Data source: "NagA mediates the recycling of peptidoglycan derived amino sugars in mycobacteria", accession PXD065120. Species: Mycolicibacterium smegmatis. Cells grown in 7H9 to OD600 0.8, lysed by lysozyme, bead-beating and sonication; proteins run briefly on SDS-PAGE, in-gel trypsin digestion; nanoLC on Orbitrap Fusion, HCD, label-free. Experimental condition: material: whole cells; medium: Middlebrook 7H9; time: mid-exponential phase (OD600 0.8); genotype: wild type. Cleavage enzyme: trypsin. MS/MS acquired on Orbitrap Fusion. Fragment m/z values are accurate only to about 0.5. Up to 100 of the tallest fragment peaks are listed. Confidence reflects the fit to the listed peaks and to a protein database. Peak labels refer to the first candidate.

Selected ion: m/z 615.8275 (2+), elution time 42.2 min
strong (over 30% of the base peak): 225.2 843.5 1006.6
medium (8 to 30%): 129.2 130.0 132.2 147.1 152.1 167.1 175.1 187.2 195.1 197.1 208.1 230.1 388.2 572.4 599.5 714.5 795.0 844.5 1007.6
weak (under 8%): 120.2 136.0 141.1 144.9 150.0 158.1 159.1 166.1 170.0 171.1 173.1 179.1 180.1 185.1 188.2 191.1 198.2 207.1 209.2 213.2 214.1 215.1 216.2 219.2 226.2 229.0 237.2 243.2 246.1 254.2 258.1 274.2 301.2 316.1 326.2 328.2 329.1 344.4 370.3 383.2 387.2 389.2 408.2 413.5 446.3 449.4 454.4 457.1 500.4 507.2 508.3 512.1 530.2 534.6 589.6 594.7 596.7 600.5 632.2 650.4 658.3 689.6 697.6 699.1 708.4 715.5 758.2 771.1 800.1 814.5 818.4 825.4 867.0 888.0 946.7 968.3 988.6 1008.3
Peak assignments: 175.1 (y1+ +R) | 274.2 (y2+ +V) | 500.4 (y4+ +LI) | 599.5 (y5+ +V) | 714.5 (y6+ +D) | 843.5 (y7+ +E) | 1006.6 (y8+ +Y) | 572.4 (y9++ +H) | 225.2 (b2+ +SH) | 388.2 (b3+ +Y) | 632.2 (b5+ +ED) | 844.5 (b7+ +VL) | 158.1 (y1-NH3+) | 988.6 (y8-H2O+) | 207.1 (b2-H2O+) | 208.1 (b2-NH3+) | 197.1 (a2+) | 389.2 (b3+ isotope) | 600.5 (y5+ isotope) | 715.5 (y6+ isotope) | 1007.6 (y8+ isotope)
Rank 1: SHYEDVLIVR, confident
Theoretical neutral mass: 1229.6404 Da
Error: +0.0 ppm
Share of listed intensity explained: 55%
Bonds covered: 9 of 9
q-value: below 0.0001
Observed mass: 1229.640 Da
Order not shown by the fragments: none